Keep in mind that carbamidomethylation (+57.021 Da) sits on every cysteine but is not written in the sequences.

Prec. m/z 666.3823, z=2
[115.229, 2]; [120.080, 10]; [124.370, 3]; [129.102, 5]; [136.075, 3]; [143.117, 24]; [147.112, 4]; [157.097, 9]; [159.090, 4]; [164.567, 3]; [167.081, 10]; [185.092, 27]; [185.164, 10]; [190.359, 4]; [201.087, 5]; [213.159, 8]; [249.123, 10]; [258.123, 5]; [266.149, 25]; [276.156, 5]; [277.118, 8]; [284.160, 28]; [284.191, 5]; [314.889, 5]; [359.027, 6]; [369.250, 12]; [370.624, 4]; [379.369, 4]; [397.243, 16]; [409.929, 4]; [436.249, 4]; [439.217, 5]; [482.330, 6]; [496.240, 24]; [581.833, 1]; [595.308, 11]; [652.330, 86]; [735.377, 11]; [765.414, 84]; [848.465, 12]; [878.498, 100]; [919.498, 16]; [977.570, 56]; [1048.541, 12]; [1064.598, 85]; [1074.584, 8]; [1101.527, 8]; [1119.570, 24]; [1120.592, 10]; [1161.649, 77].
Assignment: GIPSVILGVGYEK
P(correct): 0.99
Theoretical neutral mass: 1330.7497 Da
Precursor error: +0.3 ppm
Matched intensity: 77%
Marked peaks:
y8	878.498
y6	652.330
y10	1064.598
y7	765.414
y11	1161.649
y9	977.570
internal PSV	284.160
internal PS	185.092
internal PSV-H2O	266.149
y4	496.240
a2	143.117
internal IPSV	397.243
y5	595.308
internal VI-CO	185.164
internal PS-H2O	167.081
internal GV	157.097
internal VI	213.159
y3	439.217
y2	276.156
y1-H2O	129.102
y1	147.112
imm Y	136.075

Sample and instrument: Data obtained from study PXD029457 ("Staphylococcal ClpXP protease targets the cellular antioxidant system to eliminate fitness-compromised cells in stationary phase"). Taxon: Staphylococcus aureus. Digestion enzyme: trypsin. What were the spectra measured on? Orbitrap Fusion Lumos.